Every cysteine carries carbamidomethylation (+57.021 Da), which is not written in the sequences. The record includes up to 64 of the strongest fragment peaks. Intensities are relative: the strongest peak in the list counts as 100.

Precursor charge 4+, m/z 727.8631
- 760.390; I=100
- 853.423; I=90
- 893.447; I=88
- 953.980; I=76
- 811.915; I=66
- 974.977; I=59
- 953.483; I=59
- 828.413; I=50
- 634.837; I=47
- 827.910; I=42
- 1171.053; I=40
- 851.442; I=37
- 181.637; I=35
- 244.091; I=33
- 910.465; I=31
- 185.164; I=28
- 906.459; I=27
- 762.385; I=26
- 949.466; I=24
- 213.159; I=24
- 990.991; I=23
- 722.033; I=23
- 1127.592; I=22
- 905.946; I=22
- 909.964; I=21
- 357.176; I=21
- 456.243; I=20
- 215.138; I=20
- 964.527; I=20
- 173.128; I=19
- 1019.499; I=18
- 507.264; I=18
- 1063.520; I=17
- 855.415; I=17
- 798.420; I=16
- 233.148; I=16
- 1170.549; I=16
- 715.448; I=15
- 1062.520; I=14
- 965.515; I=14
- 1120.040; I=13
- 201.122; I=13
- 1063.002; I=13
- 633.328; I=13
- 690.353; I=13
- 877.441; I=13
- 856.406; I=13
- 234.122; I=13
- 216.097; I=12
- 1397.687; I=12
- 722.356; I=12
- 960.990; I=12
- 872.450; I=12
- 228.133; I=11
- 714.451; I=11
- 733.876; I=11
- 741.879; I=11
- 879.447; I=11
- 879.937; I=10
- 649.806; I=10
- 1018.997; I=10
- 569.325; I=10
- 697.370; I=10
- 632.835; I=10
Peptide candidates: {"VLNEITDSMSLGEPSAHYLPSHQLNR": 0.99}
Precursor error: +1.6 ppm | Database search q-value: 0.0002 | Protein match: NADPH--cytochrome P450 reductase (NCP1, P16603) | Protein's organism: Saccharomyces cerevisiae | Cleavage: one end was not made by the enzyme
Identified fragments: 185.164 is a2, 213.159 is b2, 357.176 is int. LNE, 456.243 is b4, 507.264 is y13³⁺, 569.325 is b5, 632.835 is y10²⁺, 760.390 is y13²⁺, 851.442 is y7, 853.423 is y15²⁺, 855.415 is b8-NH3, 872.450 is b8, 909.964 is y16²⁺, 910.465 is y16²⁺ M+1, 953.483 is y17²⁺, 953.980 is y17²⁺ M+1, 964.527 is y8, 1018.997 is y18²⁺, 1019.499 is y18²⁺ M+1, 1062.520 is y19²⁺, 1120.040 is y20²⁺, 1127.592 is y9, 1170.549 is y21²⁺, 1171.053 is y21²⁺ M+1

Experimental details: Species of origin: Saccharomyces cerevisiae. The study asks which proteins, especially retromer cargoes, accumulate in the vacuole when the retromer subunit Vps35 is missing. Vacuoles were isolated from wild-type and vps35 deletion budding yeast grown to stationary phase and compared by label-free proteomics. Vacuole isolation from stationary-phase cells; digestion with the Preomics iST kit; label-free DDA on an Orbitrap Eclipse with FAIMS (-45/-65 V); Proteome Discoverer search against UniProt yeast, 1% FDR. Sample details: strain: BY4741; material: isolated vacuoles; genotype: vps35 deletion; time: stationary phase. The protease here was trypsin. Instrument used: Orbitrap Eclipse. Fragmentation used: HCD.